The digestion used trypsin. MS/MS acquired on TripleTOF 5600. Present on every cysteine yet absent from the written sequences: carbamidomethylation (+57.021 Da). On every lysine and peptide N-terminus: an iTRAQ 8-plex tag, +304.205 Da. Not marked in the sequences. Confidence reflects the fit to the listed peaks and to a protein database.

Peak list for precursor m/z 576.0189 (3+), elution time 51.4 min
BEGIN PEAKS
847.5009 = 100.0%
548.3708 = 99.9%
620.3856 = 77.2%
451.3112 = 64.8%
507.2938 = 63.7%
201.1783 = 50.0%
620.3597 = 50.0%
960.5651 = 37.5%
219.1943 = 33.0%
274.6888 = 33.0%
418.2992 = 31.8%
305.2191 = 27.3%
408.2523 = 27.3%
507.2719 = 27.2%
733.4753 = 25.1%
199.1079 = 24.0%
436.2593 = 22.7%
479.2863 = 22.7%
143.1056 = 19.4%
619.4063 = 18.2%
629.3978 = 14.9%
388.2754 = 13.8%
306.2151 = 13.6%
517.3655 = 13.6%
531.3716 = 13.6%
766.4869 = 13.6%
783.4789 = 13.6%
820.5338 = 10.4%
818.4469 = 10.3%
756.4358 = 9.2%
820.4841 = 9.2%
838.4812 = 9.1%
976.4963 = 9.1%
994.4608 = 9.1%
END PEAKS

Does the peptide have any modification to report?
None to report.

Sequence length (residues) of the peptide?
Number of residues: 10.

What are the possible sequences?
MALLNIFAPK (99%)

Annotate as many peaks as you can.
m/z 274.6888: y2++
m/z 408.2523: a1
m/z 436.2593: b1
m/z 451.3112: y1
m/z 479.2863: a2
m/z 507.2938: b2
m/z 548.3708: y2
m/z 619.4063: y3
m/z 620.3856: b3
m/z 766.4869: y4
m/z 847.5009: b5

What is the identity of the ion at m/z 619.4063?
m/z 619.4063 represents y3, namely the last 3 residues (APK), charge 1+.

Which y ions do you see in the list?
y1, y2, y3 and y4.

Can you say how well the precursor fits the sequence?
Calculation gives m/z 576.0230, hence an error of -7.2 ppm.